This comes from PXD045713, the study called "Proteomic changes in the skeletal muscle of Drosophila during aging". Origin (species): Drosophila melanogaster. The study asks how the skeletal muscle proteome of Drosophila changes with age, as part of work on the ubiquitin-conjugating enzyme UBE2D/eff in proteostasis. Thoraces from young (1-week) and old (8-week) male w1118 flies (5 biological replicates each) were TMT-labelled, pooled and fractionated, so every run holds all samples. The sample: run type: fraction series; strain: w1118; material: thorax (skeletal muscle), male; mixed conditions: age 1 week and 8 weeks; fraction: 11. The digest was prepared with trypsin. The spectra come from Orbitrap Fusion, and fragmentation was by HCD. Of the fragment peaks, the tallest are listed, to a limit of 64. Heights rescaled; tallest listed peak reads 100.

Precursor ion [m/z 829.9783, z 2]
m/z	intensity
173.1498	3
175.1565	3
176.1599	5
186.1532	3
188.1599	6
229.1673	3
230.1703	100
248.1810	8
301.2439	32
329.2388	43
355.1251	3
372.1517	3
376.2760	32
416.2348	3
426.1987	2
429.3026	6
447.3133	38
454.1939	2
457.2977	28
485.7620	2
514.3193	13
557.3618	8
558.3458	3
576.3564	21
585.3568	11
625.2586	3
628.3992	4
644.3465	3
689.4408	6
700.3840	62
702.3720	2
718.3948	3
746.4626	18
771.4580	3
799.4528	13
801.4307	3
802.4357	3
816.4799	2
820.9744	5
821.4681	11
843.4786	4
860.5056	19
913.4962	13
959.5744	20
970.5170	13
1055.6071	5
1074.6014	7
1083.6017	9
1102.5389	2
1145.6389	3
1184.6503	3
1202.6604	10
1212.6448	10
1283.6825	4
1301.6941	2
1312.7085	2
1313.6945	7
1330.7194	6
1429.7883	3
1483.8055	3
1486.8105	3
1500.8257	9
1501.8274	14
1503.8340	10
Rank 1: [+229.1629]-VQGADVNGLEAK[+229.1629]
Probability correct: 99%
Lower-ranked matches: -
Mass error: +0.9 ppm | Explained intensity: 84% | Cleavages seen: 11 of 11 | Species: Drosophila melanogaster
Peak labels:
173.1498	3	?
175.1565	3	?
176.1599	5	?
186.1532	3	?
188.1599	6	?
229.1673	3	?
230.1703	100	cleaved tag
248.1810	8	?
301.2439	32	a(1)
329.2388	43	b(1)
355.1251	3	?
372.1517	3	QGAD internal
376.2760	32	y(1)
416.2348	3	?
426.1987	2	?
429.3026	6	a(2)
447.3133	38	y(2)
454.1939	2	?
457.2977	28	b(2)
485.7620	2	?
514.3193	13	b(3)
557.3618	8	a(4)
558.3458	3	y(3)-H2O
576.3564	21	y(3)
585.3568	11	b(4)
625.2586	3	?
628.3992	4	?
644.3465	3	?
689.4408	6	y(4)
700.3840	62	b(5)
702.3720	2	?
718.3948	3	?
746.4626	18	y(5)
771.4580	3	a(6)
799.4528	13	b(6)
801.4307	3	?
802.4357	3	?
816.4799	2	?
820.9744	5	parent-H2O²⁺
821.4681	11	parent-NH3²⁺
843.4786	4	y(6)-NH3
860.5056	19	y(6)
913.4962	13	b(7)
959.5744	20	y(7)
970.5170	13	b(8)
1055.6071	5	a(9)
1074.6014	7	y(8)
1083.6017	9	b(9)
1102.5389	2	?
1145.6389	3	y(9)
1184.6503	3	y(10)-H2O
1202.6604	10	y(10)
1212.6448	10	b(10)
1283.6825	4	b(11)
1301.6941	2	?
1312.7085	2	y(11)-H2O
1313.6945	7	y(11)-NH3
1330.7194	6	y(11)
1429.7883	3	?
1483.8055	3	?
1486.8105	3	?
1500.8257	9	?
1501.8274	14	?
1503.8340	10	?